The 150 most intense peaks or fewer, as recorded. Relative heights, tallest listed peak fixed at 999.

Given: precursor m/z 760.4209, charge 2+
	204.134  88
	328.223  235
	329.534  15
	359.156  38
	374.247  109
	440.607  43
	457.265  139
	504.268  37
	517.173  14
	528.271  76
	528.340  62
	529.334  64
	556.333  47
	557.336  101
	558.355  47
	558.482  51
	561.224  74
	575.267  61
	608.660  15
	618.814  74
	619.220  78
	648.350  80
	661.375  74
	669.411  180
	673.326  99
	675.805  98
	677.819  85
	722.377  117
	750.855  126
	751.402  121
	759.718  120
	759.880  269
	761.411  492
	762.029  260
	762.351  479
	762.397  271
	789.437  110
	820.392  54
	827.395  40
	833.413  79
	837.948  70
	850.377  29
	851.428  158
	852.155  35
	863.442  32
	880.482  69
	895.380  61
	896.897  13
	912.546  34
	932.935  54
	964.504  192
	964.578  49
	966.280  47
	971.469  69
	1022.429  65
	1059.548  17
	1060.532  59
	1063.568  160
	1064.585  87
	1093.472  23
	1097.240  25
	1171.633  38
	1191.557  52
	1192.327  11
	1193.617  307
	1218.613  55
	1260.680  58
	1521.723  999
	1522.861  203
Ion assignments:
204.134	y2
374.247	y4
722.377	y7
851.428	y8
964.504	y9
1063.568	y10
328.223	b2
457.265	b3
556.333	b4
669.411	b5
833.413	y8-H2O
528.340	a4
751.402	p-H2O^2
What it could be:
1. LK[hydroxyisobutyryl]EVLEYNALGGK, probability 90%
Molecular formula: C69H114N16O22
Calculated monoisotopic mass: 1518.8294 Da
Precursor error: -1.4 ppm
Explained intensity: 22%
From protein: Farnesyl pyrophosphate synthase (Fdps, Q920E5)
Position in protein: 45-57

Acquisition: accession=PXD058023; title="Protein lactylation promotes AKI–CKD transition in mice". In terms of species, the sample is from Mus musculus. Sample details: material: kidney. Protease used: trypsin. Mass spectrometer: timsTOF Pro. These are deconvoluted peaks, so an ion of higher charge, the precursor included, can appear at its 1+ m/z.